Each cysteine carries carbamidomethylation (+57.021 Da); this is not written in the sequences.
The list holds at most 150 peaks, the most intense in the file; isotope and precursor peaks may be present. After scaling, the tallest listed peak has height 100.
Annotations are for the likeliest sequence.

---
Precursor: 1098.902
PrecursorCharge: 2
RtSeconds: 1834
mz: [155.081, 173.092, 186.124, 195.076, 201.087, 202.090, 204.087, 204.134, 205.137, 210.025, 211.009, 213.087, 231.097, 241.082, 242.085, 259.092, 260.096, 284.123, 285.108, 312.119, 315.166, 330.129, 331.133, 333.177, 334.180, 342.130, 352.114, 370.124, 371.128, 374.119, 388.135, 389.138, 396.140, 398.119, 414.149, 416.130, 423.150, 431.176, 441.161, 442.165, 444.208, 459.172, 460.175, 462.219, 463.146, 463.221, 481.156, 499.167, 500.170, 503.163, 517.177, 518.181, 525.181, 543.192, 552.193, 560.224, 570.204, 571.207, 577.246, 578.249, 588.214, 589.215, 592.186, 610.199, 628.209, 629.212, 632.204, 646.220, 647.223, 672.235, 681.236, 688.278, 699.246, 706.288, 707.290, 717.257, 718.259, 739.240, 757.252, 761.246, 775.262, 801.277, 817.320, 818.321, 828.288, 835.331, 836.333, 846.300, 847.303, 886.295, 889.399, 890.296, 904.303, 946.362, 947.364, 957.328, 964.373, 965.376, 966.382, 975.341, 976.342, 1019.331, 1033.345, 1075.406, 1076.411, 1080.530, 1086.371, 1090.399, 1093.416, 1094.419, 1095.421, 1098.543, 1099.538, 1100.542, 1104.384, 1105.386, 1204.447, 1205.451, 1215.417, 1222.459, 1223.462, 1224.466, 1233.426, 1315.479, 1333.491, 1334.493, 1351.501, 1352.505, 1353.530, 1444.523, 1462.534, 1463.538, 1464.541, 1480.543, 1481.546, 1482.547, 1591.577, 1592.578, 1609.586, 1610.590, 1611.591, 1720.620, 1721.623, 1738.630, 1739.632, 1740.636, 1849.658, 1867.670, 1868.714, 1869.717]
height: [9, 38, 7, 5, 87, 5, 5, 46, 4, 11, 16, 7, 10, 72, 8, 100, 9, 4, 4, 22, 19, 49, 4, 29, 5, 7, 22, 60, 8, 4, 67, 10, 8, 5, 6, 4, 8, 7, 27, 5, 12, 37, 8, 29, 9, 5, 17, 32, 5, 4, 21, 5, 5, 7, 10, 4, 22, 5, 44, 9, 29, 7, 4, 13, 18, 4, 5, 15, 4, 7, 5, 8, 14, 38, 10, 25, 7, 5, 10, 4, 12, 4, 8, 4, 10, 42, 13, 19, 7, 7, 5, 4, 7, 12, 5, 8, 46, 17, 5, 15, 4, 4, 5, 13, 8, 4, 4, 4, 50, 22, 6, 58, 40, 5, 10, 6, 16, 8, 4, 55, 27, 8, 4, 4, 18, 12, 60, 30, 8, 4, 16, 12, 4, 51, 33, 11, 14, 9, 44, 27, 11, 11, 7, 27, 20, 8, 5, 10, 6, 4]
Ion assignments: none made
Assignment: unidentified
Precursor neutral mass: 2195.789 Da

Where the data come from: The origin of the sample is Porites lobata. Conditions of this sample: material: coral fragment; extract: host S9 post-mitochondrial protein fraction, tryptic digest. Enzymatic digestion was performed using trypsin. MS/MS on Q Exactive, fragmentation by HCD.